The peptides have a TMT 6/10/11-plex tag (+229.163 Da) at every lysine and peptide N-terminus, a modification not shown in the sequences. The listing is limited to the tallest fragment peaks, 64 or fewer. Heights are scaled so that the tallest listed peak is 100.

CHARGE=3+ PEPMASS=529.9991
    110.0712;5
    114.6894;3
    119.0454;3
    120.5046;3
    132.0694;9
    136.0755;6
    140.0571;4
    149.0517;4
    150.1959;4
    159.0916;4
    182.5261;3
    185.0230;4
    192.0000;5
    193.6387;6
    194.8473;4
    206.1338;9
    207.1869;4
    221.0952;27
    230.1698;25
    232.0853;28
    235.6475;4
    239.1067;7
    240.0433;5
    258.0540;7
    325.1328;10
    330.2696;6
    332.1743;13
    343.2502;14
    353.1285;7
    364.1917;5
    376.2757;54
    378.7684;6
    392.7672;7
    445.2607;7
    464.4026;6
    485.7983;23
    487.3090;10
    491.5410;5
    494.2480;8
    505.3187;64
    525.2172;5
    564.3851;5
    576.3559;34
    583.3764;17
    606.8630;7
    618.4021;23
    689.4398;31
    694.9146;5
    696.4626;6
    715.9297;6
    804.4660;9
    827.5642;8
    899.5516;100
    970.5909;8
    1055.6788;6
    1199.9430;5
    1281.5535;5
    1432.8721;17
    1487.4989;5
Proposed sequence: RLTLADALEK (confidence 0.99)
Calculated monoisotopic mass: 1586.9761 Da; Precursor mass error: -0.4 ppm; Matched intensity: 54%; Cleavages seen: 6 of 9; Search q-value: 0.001; Measured neutral mass: 1586.975 Da
Labelled peaks: 376.2757 y(1), 505.3187 y(2), 618.4021 y(3), 689.4398 y(4), 804.4660 y(5), 193.6387 b(1)^2, 392.7672 b(5)^2, 899.5516 b(6), 970.5909 b(7), 485.7983 b(7)^2, 606.8630 b(9)^2, 487.3090 y(2)-H2O, 583.3764 b(3)-NH3, 696.4626 b(4)-NH3, 230.1698 whole tag

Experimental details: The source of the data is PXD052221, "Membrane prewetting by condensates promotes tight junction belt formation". The biological source of the sample is Canis lupus familiaris. Sample details: strain: MDCK-II. The digest was prepared with trypsin. The instrument in this experiment was Orbitrap Fusion Lumos.